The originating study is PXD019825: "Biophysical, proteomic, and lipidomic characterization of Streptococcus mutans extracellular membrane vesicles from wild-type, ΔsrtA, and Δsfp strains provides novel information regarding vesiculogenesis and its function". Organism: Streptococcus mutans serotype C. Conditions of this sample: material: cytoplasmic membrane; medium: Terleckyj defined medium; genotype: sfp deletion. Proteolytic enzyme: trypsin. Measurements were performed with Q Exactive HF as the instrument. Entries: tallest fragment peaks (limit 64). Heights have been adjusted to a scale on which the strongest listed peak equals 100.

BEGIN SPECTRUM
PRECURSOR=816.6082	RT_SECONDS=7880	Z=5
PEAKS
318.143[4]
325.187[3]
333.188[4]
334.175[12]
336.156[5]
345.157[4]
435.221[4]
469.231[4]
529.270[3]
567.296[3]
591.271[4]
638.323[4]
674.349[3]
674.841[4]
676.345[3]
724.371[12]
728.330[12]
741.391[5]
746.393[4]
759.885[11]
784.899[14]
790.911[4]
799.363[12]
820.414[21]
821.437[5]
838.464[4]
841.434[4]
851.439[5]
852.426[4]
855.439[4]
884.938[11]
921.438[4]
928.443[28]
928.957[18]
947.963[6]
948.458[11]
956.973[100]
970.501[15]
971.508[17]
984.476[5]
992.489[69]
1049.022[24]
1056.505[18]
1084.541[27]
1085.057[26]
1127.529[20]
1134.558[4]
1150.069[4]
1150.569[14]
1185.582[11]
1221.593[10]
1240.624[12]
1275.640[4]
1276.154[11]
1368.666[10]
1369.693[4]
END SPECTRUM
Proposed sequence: VYATYTQEQVDKIVAAMALAGSEASLQLAKEAHEETGR (strong)
Molecular formula: C176H284N48O61S
Calculated mass: 4078.0317 Da
Precursor mass error: -6.6 ppm
Explained intensity: 69%
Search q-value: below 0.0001
Residues whose order the peaks leave open: V1-A3, Y5-A15, K30-E31, T36-R38
Peak identities: internal-YAT-H2O = 318.143; y3 = 333.188; b3 = 334.175; internal-YAT = 336.156; internal-AAMA = 345.157; b4 = 435.221; y5 = 591.271; y18 3+ = 638.323; y12-NH3 2+ = 676.345; y6 = 728.330; y13 2+ = 741.391; y14 2+ = 784.899; y7 = 799.363; y15 2+ = 820.414; b15 2+ = 855.439; y16 2+ = 884.938; y17 2+ = 928.443; b17-NH3 2+ = 947.963; y18-NH3 2+ = 948.458; y18 2+ = 956.973; y19 2+ = 992.489; y20 2+ = 1049.022; y9 = 1056.505; y21 2+ = 1084.541; y10 = 1127.529; y22 2+ = 1150.069; y23 2+ = 1185.582; y11 = 1240.624; y12 = 1368.666